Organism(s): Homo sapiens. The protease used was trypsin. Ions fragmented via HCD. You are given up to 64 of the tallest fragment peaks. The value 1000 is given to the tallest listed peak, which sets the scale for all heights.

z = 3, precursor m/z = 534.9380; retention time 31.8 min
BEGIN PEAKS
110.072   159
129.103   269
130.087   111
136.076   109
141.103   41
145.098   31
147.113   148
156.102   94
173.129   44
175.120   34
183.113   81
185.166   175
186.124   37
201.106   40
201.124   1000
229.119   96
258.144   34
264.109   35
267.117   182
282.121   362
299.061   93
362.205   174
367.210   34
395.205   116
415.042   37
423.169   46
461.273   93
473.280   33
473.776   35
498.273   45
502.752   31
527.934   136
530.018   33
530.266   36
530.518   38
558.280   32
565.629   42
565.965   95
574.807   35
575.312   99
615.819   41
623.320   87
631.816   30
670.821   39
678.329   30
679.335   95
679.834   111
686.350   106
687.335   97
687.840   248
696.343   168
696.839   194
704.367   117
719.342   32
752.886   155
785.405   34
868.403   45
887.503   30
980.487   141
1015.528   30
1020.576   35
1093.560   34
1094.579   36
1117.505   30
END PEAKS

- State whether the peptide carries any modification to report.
  Yes. To be listed: deamidation on N1.

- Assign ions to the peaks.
  201.124 (a2), 282.121 (internal SGH), 129.103 (y1-18), 687.840 (y12^2+), 362.205 (y3), 110.072 (H immonium), 147.113 (y1), 980.487 (y8), 395.205 (internal ISGH), 130.087 (y1-17), 679.834 (y12-17^2+ 13C), 136.076 (Y immonium), 686.350 (y6-17), 575.312 (y5), 229.119 (b2), 679.335 (y12-17^2+), 461.273 (y4), 623.320 (b6), 615.819 (y10^2+), 264.109 (internal SGH-18), 258.144 (y2-17), 1093.560 (y9), 558.280 (y5-17)

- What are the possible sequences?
  N[Deamidated]ISGHIYNQNVSQK
Confidence in the match: very strong, 99%
Close rivals: none in contention